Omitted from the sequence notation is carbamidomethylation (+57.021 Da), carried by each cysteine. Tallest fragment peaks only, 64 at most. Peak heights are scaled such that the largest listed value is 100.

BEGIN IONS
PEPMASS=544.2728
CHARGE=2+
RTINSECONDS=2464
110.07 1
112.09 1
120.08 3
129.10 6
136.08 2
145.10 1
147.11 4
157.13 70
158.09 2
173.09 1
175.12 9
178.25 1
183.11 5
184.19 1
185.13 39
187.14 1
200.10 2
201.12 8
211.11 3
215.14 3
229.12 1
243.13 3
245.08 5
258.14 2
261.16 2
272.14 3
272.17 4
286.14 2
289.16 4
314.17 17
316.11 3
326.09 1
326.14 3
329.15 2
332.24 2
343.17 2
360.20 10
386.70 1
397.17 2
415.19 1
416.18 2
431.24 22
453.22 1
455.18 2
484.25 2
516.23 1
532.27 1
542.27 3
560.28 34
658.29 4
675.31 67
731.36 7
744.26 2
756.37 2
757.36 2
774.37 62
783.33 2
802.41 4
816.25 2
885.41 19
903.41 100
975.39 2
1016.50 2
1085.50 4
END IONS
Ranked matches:
* AIEVDEAANR (confidence 0.99)
Modifications: none
Elemental formula: C44H74N14O18
Theoretical neutral mass: 1086.5306 Da
Mass error: +0.5 ppm
Explained intensity: 85%
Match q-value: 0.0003
Source protein: Hemocyanin/hexamerin middle domain-containing protein (g.21749, A0A1B6FNL6)
Position in protein: 430-439
Order taken from the database: none
Peak labels: y_1 at 175.12, y_2 at 289.16, y_3 at 360.20, y_4 at 431.24, y_5 at 560.28, y_6 at 675.31, y_7 at 774.37, y_8 at 903.41, y_9 at 1016.50, b_2 at 185.13, b_3 at 314.17, y_1-NH3 at 158.09, y_2-NH3 at 272.14, y_3-NH3 at 343.17, y_5-H2O at 542.27, y_6-NH3 at 658.29, y_6-H2O++ at 329.15, y_8-H2O at 885.41, a_2 at 157.13, int(EV-CO) at 201.12, int(EV-H2O) at 211.11, int(IE-CO) at 215.14, int(EV) at 229.12, int(IE) at 243.13, int(DE) at 245.08, int(DEA) at 316.11, R-NH3 immonium at 112.09

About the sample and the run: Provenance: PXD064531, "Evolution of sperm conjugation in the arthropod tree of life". Experimental condition: organism: Cuerna striata; material: spermatostyles (pooled from several males); extract: SDS-PAGE gel slice, in-gel tryptic digest; fraction: gel slice 3. Digested with trypsin. Source instrument: Orbitrap Fusion Lumos.